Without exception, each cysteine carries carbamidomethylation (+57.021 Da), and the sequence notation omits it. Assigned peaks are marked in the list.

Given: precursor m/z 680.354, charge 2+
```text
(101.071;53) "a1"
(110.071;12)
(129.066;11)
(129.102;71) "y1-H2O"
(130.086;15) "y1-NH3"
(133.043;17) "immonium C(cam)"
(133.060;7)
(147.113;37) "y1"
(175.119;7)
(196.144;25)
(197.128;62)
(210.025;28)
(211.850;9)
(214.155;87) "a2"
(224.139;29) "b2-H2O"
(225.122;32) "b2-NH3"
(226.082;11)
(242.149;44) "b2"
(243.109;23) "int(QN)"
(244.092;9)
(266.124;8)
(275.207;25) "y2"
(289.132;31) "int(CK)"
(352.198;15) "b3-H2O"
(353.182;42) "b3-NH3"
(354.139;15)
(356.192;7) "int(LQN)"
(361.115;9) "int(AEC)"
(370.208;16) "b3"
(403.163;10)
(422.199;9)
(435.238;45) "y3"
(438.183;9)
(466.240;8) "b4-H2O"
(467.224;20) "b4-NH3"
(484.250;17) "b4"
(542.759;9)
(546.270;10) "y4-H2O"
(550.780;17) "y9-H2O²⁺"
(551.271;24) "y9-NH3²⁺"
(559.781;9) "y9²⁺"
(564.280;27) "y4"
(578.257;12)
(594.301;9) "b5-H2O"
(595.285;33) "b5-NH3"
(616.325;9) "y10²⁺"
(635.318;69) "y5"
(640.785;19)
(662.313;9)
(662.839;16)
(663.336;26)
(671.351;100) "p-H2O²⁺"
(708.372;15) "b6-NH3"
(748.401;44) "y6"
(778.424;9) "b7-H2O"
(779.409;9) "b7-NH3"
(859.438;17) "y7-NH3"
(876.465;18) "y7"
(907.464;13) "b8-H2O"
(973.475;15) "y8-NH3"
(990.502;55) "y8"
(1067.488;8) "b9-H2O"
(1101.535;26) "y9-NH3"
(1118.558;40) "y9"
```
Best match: QLQNQLAECKK [0.99]
Modifications: only the fixed ones
Theoretical neutral mass: 1358.6976 Da
Species: Mus musculus
Measured neutral mass: 1358.693 Da
Order not shown by the fragments: none

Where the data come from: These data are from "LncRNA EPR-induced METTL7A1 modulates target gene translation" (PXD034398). The specimen is from Mus musculus. The digesting enzyme was trypsin. Measurements were performed with Q Exactive as the instrument.